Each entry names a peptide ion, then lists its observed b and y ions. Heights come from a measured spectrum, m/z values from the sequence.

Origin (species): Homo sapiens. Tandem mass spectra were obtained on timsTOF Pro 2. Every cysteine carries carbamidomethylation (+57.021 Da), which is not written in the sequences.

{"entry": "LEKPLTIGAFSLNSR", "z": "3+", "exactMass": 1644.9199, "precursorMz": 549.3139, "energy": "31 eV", "mz": [371.229, 482.764, 533.288, 576.310, 589.830, 638.356, 795.497, 964.521, 1065.569, 1275.706], "i": [70, 94, 71, 93, 64, 100, 30, 53, 74, 71], "annotation": ["b3", "y9++", "y10++", "y5", "y11++", "y12++", "b7", "y9", "y10", "y12"]}

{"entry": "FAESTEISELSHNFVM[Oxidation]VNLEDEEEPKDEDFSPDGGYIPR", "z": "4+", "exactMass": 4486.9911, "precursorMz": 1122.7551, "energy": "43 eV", "mz": [605.341, 796.865, 798.370, 874.442, 961.474, 1026.473, 1040.461, 1083.015, 1219.037, 1276.059], "i": [40, 55, 73, 20, 66, 34, 6, 66, 100, 63], "annotation": ["y5", "b14++", "y14++", "y8", "y9", "b18++", "y18++", "b19++", "y21++", "y22++"]}

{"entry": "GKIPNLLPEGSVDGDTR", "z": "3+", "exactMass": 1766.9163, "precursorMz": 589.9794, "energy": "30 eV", "mz": [276.167, 331.659, 368.739, 448.215, 481.787, 510.303, 516.733, 563.242, 573.275, 603.348, 623.388, 662.310, 735.365, 736.472, 746.886, 749.342, 806.364, 935.406, 962.567, 1032.459, 1106.620], "i": [45, 16, 59, 35, 76, 53, 100, 65, 71, 48, 54, 6, 68, 83, 83, 44, 56, 40, 85, 41, 82], "annotation": ["y2", "y6++", "b7++", "y4", "b9++", "b5", "y10++", "y5", "y11++", "b12++", "b6", "y6", "y14++", "b7", "b15++", "y7", "y8", "y9", "b9", "y10", "b11"]}

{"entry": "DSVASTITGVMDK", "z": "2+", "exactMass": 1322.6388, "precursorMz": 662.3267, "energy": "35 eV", "mz": [262.140, 302.135, 373.172, 393.180, 460.204, 492.249, 549.270, 650.318, 763.402, 832.405, 864.450, 931.473, 951.482, 1022.519, 1062.514, 1121.587, 1177.541], "i": [67, 79, 100, 90, 48, 92, 56, 75, 57, 49, 78, 33, 90, 58, 48, 42, 32], "annotation": ["y2", "b3", "b4", "y3", "b5", "y4", "y5", "y6", "y7", "b9", "y8", "b10", "y9", "y10", "b11", "y11", "b12"]}

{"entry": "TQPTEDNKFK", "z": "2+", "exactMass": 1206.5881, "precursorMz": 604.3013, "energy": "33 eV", "mz": [230.114, 536.319, 780.389, 881.436, 978.489], "i": [100, 63, 73, 55, 55], "annotation": ["b2", "y4", "y6", "y7", "y8"]}

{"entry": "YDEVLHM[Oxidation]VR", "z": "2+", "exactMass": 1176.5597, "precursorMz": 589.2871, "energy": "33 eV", "mz": [408.140, 421.223, 507.209, 558.282, 620.293, 671.366, 770.434, 899.477], "i": [91, 56, 76, 100, 8, 69, 64, 94], "annotation": ["b3", "y3", "b4", "y4", "b5", "y5", "y6", "y7"]}

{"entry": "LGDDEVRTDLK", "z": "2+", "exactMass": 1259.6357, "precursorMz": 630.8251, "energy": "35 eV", "mz": [260.197, 401.167, 530.209, 632.373, 731.441, 860.484, 975.511, 1001.453, 1090.537, 1114.537, 1147.559], "i": [100, 63, 64, 81, 80, 77, 56, 50, 53, 74, 98], "annotation": ["y2", "b4", "b5", "y5", "y6", "y7", "y8", "b9", "y9", "b10", "y10"]}

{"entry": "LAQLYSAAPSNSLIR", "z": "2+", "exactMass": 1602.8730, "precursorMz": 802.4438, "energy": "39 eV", "mz": [313.187, 426.271, 589.334, 676.366, 747.404, 786.447, 818.441, 857.484, 928.521, 1002.525, 1015.553, 1116.568, 1178.616, 1291.700], "i": [98, 61, 54, 72, 37, 95, 73, 100, 96, 82, 82, 35, 64, 34], "annotation": ["b3", "b4", "b5", "b6", "b7", "y7", "b8", "y8", "y9", "b10", "y10", "b11", "y11", "y12"]}

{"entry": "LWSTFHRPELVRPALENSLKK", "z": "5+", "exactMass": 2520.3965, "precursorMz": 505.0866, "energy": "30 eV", "mz": [275.208, 300.171, 388.292, 475.324, 589.367, 797.470, 831.493], "i": [77, 100, 72, 96, 86, 9, 59], "annotation": ["y2", "b2", "y3", "y4", "y5", "y14++", "y7"]}

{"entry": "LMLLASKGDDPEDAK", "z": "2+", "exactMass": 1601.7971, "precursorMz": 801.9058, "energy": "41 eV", "mz": [218.150, 333.177, 358.216, 542.337, 559.272, 674.299, 789.326, 846.348, 929.512, 974.443, 1044.539, 1061.475, 1132.512, 1270.635, 1358.680], "i": [86, 100, 72, 54, 55, 42, 63, 53, 22, 35, 41, 64, 49, 56, 26], "annotation": ["y2", "y3", "b3", "b5", "y5", "y6", "y7", "y8", "b9", "y9", "b10", "y10", "y11", "b12", "y13"]}